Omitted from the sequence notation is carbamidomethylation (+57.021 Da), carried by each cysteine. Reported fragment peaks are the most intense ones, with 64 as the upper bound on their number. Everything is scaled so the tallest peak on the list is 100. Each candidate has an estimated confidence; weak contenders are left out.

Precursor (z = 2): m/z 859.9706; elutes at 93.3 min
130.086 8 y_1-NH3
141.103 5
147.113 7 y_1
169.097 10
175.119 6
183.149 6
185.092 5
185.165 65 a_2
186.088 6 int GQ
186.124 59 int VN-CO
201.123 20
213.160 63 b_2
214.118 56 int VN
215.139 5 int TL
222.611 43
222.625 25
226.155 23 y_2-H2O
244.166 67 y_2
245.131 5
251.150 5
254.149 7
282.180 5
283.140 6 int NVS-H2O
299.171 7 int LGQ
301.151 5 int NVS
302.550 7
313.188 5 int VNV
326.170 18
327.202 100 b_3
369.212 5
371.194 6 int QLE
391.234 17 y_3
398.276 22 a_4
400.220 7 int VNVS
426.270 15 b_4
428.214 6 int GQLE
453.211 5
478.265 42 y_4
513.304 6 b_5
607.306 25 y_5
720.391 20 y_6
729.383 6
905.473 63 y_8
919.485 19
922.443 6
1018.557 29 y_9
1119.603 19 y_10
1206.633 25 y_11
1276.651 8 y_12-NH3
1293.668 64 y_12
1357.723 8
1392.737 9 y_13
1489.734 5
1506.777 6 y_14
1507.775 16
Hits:
* IVNVSSTLGQLESFPK (almost certain, 99%)
Mods: none; Molecular formula: C77H127N19O25; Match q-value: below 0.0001; Protein: Short-chain dehydrogenase/reductase (KK1_021311, A0A151UCN5); Location: 151-166; Organism: Cajanus cajan; Neutral mass: 1717.927 Da

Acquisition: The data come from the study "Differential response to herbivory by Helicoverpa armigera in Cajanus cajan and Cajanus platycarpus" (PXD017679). Derived from Cajanus cajan. Digestion protease: trypsin. Tandem mass spectra were obtained on Q Exactive HF.